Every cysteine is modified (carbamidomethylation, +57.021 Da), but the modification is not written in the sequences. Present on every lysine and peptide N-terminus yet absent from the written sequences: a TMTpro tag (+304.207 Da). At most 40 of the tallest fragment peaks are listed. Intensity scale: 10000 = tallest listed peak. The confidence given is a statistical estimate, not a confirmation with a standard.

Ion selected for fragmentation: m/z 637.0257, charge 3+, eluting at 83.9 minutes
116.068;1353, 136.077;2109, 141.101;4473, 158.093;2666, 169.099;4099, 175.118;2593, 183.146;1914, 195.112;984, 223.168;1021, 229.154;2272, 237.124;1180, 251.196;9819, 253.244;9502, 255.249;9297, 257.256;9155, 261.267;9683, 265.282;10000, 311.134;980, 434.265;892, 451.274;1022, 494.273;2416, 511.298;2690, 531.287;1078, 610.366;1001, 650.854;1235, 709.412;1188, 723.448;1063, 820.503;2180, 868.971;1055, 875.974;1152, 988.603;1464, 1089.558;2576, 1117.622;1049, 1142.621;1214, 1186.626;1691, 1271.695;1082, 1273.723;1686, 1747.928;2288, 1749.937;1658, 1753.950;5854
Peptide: MREEAPAPLVPPAAR
Estimated confidence: 0.90
PTMs: only the fixed ones; Calculated mass: 1908.0576 Da; Cleavages seen: 6 of 14; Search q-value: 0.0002; Precursor neutral mass: 1908.055 Da; Order taken from the database: M1-A5, P6-A7, P11-A14
Fragment annotation:
y1-NH3 158.093
y1 175.118
y5-NH3 494.273
y5 511.298
y6 610.366
y13-NH3 2+ 650.854
y7 723.448
y8 820.503
y10 988.603
b7 1089.558
b8 1186.626

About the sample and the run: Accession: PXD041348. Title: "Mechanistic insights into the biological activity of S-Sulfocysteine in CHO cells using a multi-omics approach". Sampled organism(s): Cricetulus griseus. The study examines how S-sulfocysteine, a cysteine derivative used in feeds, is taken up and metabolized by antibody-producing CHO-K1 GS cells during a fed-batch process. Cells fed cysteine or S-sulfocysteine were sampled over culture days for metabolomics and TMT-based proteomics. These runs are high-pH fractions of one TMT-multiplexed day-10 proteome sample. Recorded for this sample: run type: fraction series; strain: CHO-K1 GS; material: cells; extract: tryptic peptides, high pH reversed-phase fraction; fraction: fraction 2. Enzymatic digestion was performed using trypsin. MS/MS acquired on timsTOF Pro.